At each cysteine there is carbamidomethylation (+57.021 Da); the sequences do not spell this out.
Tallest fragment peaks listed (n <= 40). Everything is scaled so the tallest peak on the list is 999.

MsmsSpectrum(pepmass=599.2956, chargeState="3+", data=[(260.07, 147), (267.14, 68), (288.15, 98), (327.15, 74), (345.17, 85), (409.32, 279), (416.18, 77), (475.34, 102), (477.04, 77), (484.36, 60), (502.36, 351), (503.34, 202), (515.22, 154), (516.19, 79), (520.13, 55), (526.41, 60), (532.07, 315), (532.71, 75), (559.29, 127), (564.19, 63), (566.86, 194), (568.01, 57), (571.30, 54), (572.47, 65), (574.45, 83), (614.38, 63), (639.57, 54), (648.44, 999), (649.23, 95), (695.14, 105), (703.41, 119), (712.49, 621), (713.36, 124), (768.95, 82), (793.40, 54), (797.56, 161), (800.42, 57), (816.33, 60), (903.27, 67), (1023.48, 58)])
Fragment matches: y6^2 409.32, y8^2 +GE 502.36, y9^2 +E 566.86, y10^2 +Y 648.44, y11^2 +K 712.49, y11^3 475.34, y12^2 +L 768.95, y13^2 +G 797.56, b3 +SDG 260.07, b7 793.40, y4-17 515.22, y5-17 614.38, y6-17 800.42, y11-18^2 703.41, b5-17 484.36, b10-18^2 574.45, a4 345.17, y4 or y13^3 532.07
Best match: SDGLKYEGEWVSNRR
Certainty: 0.99
Could also be: none in contention
Modified residues: none | Monoisotopic mass: 1794.8649 Da | Cleavages seen: 7 of 14

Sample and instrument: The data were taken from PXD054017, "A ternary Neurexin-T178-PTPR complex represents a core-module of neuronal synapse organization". Organisms in this study: Mus musculus and Rattus norvegicus. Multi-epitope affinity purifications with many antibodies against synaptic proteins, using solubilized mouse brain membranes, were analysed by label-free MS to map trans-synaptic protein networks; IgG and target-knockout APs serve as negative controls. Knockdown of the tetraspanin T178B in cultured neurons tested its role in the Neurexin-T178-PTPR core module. Protease for the digest: trypsin. Fragment masses are of low resolution, good to about 0.5 m/z.